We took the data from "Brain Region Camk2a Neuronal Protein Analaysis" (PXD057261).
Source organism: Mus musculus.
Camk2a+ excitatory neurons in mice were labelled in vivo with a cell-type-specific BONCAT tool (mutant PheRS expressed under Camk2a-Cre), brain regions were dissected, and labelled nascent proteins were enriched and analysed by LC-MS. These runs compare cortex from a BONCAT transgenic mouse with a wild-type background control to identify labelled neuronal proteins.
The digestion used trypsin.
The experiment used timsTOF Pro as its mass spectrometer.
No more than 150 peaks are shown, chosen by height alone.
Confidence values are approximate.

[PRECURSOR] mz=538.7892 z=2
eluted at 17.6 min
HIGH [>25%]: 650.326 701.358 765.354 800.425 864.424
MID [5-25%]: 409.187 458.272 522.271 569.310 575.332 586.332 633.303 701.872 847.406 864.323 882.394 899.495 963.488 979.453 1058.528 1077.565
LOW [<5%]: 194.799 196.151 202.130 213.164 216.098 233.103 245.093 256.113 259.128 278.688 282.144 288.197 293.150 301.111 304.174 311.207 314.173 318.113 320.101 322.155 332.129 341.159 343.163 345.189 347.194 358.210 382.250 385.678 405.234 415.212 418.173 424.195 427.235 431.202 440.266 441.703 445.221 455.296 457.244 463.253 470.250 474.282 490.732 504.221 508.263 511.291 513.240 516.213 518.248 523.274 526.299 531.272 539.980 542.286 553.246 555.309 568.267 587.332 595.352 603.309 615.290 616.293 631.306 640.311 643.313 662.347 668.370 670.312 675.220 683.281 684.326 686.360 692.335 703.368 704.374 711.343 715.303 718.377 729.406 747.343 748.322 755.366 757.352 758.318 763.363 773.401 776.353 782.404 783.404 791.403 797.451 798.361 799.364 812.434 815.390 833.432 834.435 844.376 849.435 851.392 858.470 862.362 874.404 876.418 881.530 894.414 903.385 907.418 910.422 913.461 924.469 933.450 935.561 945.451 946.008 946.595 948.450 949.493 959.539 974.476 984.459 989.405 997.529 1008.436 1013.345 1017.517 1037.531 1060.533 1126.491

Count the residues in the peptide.
The peptide has 9 residues.

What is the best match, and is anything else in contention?
LVVDQLSM[+15.9949]R 99%

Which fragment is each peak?
864.424 -> y7; 765.354 -> y6; 800.425 -> y7-CH4SO; 701.358 -> y6-CH4SO; 650.326 -> y5; 963.488 -> y8; 586.332 -> y5-CH4SO; 522.271 -> y4; 409.187 -> y3; 899.495 -> y8-CH4SO; 458.272 -> y4-CH4SO; 633.303 -> y5-NH3; 847.406 -> y7-NH3; 345.189 -> y3-CH4SO; 523.274 -> y4 iso1; 343.163 -> VDQ internal; 748.322 -> y6-NH3; 587.332 -> y5-CH4SO iso1; 555.309 -> b5; 322.155 -> y2; 747.343 -> y6-H2O; 314.173 -> VVD internal; 424.195 -> y7-NH3^2+

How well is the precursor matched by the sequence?
Since the calculated m/z is 538.7921, the error works out to -5.3 ppm.

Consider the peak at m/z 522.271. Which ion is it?
m/z 522.271, ion y4, the last 4 residues (LSMR), charge 1+.

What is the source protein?
Syntaxin-binding protein 1 (Stxbp1, O08599), residues 31 to 39.

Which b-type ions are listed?
b5.